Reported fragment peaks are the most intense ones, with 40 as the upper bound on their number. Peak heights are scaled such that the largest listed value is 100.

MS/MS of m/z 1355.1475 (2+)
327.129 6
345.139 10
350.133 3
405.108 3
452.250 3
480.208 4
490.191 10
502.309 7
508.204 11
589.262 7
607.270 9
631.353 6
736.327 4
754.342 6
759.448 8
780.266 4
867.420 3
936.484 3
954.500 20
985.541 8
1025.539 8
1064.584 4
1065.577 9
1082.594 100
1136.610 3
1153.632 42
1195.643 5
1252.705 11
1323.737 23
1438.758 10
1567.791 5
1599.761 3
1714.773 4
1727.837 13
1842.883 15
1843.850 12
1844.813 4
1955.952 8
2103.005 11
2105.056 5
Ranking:
1. SAADYVFLDC[+57.0215]EDAVAPPEKEQARK, 99%
Modified residues: carbamidomethylation on C10
Theoretical neutral mass: 2708.2752 Da
Intensity explained: 84%
Bond coverage: 16 of 23
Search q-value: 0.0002
Marked peaks: y4 = 502.309; y5 = 631.353; y6 = 759.448; y8 = 985.541; y9 = 1082.594; y10 = 1153.632; y11 = 1252.705; y12 = 1323.737; y13 = 1438.758; y14 = 1567.791; y15 = 1727.837; y16 = 1842.883; y17 = 1955.952; y18 = 2103.005; b4 = 345.139; b5 = 508.204; b6 = 607.270; b7 = 754.342; b8 = 867.420; y9-H2O = 1064.584; y9-NH3 = 1065.577; y10-NH3 = 1136.610; b4-H2O = 327.129; b5-H2O = 490.191; b6-H2O = 589.262; b7-H2O = 736.327; a5 = 480.208; internal-ADY = 350.133; internal-DC[+57.0215]E = 405.108; internal-PPEK = 452.250

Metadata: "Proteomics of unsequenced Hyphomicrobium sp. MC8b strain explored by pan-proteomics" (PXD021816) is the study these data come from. Sample source (organism): Hyphomicrobium sp. MC8b. The proteins underwent trypsin digestion. Acquisition instrument: Q Exactive HF.